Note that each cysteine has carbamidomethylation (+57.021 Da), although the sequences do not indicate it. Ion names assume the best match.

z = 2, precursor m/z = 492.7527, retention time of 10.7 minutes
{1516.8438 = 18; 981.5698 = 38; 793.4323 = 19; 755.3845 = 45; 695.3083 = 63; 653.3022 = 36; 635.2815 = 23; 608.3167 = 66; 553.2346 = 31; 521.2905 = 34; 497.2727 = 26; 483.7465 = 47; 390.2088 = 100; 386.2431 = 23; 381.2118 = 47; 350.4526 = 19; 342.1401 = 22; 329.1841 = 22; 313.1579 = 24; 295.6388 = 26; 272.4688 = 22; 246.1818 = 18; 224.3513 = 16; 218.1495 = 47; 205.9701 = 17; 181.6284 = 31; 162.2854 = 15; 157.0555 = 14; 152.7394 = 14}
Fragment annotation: y2 +VK (246.1818) | y5 +SST (521.2905) | y6 +S (608.3167) | y7 +F (755.3845) | prec-H2O++ (483.7465)
Suggested sequence: QTFSSSTVK
Reliability: confident
PTMs: none
Formula: C42H69N11O16
Calculated monoisotopic mass: 983.4924 Da
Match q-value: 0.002
Taxon: Saccharomyces cerevisiae
Measured neutral mass: 983.491 Da
Order not shown by the fragments: Q1-T2, S5-T7, V8-K9

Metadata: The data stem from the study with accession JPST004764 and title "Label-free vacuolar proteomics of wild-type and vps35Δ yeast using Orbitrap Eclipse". The sample is from Saccharomyces cerevisiae. Recorded for this sample: strain: BY4741; material: isolated vacuoles; genotype: vps35 deletion; time: stationary phase. Proteolysis was carried out with trypsin. Spectra from Orbitrap Eclipse, fragmentation method HCD.